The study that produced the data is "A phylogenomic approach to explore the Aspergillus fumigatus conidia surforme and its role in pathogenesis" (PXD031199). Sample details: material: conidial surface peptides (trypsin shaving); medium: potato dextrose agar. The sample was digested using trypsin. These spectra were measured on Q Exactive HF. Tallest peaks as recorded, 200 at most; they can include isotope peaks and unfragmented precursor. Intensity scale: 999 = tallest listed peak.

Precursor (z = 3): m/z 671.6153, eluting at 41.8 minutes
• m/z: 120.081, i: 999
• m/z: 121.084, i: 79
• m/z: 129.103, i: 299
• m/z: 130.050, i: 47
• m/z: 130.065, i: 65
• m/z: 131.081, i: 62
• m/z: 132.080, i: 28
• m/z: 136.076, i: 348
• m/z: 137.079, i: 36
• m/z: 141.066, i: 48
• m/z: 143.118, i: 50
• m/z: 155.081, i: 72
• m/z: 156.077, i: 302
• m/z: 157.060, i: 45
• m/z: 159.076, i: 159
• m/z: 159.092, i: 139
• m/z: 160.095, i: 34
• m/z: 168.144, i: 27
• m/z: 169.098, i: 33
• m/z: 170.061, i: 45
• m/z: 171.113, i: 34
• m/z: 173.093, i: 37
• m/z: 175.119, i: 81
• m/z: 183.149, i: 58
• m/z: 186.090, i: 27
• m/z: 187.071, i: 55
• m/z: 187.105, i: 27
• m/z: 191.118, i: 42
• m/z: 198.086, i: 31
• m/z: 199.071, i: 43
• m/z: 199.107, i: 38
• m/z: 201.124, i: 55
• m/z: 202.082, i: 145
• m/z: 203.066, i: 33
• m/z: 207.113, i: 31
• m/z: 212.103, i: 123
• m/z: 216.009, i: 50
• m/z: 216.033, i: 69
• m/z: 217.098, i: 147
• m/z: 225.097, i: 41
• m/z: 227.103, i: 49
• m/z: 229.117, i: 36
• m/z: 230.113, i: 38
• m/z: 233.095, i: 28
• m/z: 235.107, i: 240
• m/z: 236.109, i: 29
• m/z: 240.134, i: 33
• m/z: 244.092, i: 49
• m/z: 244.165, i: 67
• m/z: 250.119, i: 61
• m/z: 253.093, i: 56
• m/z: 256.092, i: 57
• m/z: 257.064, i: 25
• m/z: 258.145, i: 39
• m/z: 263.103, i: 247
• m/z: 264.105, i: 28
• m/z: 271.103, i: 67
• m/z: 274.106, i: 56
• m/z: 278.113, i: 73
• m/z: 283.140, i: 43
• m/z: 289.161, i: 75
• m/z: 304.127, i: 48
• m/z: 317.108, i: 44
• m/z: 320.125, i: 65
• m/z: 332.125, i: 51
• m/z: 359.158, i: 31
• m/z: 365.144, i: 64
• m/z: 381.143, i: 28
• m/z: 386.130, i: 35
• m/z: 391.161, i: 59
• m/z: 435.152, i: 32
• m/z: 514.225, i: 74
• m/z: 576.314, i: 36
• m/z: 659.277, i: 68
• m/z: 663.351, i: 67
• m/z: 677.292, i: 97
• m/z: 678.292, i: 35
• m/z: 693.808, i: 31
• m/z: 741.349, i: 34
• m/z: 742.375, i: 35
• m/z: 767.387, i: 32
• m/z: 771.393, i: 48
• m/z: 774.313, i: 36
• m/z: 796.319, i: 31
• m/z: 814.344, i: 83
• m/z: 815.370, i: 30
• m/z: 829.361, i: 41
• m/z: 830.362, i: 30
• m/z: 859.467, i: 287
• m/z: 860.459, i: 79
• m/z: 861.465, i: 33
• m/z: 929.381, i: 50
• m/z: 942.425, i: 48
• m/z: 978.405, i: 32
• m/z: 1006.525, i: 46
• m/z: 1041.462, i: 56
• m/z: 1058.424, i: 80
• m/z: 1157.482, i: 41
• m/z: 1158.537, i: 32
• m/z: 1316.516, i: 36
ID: FDSNYASAVEDHYKDDH
Probability: 0.99
Mods: none; Monoisotopic mass: 2011.8184 Da; Error: +2.8 ppm; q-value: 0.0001; Specificity: one end was not made by the enzyme
Marked peaks:
immonium F	120.081
immonium F M+1	121.084
immonium Y	136.076
immonium Y M+1	137.079
y1	156.077
internal ASA-H2O	212.103
internal ASA	230.113
a2	235.107
a2 M+1	236.109
internal SAV-H2O	240.134
y2-H2O	253.093
internal SAV	258.145
b2	263.103
b2 M+1	264.105
y2	271.103
internal DSN	317.108
b3-H2O	332.125
internal KDD	359.158
internal SNY	365.144
y3	386.130
y4	514.225
y5-H2O	659.277
y5	677.292
y5 M+1	678.292
y12^2+	693.808
y6	814.344
y7	929.381
y8	1058.424
y9	1157.482